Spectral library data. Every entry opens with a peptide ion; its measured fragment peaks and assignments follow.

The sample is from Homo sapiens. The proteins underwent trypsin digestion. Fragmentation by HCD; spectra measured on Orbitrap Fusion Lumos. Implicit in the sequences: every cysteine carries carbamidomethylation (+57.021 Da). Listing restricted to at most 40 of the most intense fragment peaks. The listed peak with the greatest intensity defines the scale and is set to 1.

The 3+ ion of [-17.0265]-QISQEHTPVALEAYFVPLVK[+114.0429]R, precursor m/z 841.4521
<pre>
#1 {157.132, 0.04} = internal AL-CO
#2 {175.118, 0.06} = y1
#3 {178.207, 0.43}
#4 {178.227, 0.44}
#5 {179.255, 0.04}
#6 {185.126, 0.05} = internal AL
#7 {363.734, 0.17} = y5²⁺
#8 {372.936, 0.05}
#9 {516.978, 0.05}
#10 {537.767, 0.20} = b10²⁺
#11 {594.308, 0.17} = b11²⁺
#12 {658.825, 0.10} = b12²⁺
#13 {659.328, 0.15} = b12²⁺ iso1
#14 {694.346, 0.13} = b13²⁺
#15 {726.464, 1.00} = y5
#16 {807.366, 0.12} = b7
#17 {825.527, 0.20} = y6
#18 {972.600, 0.28} = y7
#19 {1003.487, 0.19} = b9
#20 {1026.198, 0.06}
#21 {1057.484, 0.07} = b10-NH3
#22 {1074.522, 0.33} = b10
#23 {1135.658, 0.14} = y8
#24 {1187.601, 0.17} = b11
#25 {1387.692, 0.17} = b13
#26 {1388.692, 0.18} = b13 iso1
#27 {1550.731, 0.10} = b14
</pre>
Estimated confidence: 0.99